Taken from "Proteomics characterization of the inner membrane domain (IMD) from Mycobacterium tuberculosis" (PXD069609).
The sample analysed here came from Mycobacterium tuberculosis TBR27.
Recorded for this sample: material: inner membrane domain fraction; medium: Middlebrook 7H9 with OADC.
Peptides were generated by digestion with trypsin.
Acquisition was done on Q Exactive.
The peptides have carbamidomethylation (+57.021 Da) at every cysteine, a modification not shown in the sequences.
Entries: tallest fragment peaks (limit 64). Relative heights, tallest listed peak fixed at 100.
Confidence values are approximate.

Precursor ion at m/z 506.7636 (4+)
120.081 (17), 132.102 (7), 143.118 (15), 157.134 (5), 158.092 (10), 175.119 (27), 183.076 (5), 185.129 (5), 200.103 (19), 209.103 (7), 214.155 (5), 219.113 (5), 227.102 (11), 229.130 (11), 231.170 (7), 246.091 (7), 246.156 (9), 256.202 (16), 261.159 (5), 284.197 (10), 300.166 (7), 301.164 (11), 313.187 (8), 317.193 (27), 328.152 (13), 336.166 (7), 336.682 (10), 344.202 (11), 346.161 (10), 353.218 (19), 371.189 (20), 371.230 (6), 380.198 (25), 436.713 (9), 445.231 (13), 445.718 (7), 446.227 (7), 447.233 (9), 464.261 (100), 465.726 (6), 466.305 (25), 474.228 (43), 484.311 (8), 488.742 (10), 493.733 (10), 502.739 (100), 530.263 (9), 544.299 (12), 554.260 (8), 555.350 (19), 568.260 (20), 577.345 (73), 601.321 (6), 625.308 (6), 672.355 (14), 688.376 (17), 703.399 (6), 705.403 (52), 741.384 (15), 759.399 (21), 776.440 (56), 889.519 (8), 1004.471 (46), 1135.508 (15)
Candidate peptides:
#1 HAHVVGASMGGMIAQIFAAR (very strong, 99%)
Modified residues: none
Formula: C88H142N28O23S2
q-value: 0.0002
Precursor neutral mass: 2023.025 Da
Fragment matches: immonium F = 120.081, int(IA-CO) = 157.134, y1-NH3+ = 158.092, y1+ = 175.119, int(IA) = 185.129, int(AQ) = 200.103, b2+ = 209.103, int(FA) = 219.113, y2-NH3+ = 229.130, int(MGG) = 246.091, y2+ = 246.156, int(IF) = 261.159, y3-NH3+ = 300.166, b6++ = 301.164, int(IAQ) = 313.187, y3+ = 317.193, b3-H2O+ = 328.152, b7++ = 336.682, b3+ = 346.161, b8-H2O++ = 371.189, b8++ = 380.198, b9-H2O++ = 436.713, b4+ = 445.231, b9++ = 445.718, b9++ isotope = 446.227, y4-NH3+ = 447.233, y4+ = 464.261, b10++ = 474.228, b11-H2O++ = 493.733, b11++ = 502.739, b5+ = 544.299, b12++ = 568.260, y5+ = 577.345, b6+ = 601.321, b7+ = 672.355, y6-NH3+ = 688.376, y6+ = 705.403, b8-H2O+ = 741.384, y7+ = 776.440, y8+ = 889.519, b11+ = 1004.471, b12+ = 1135.508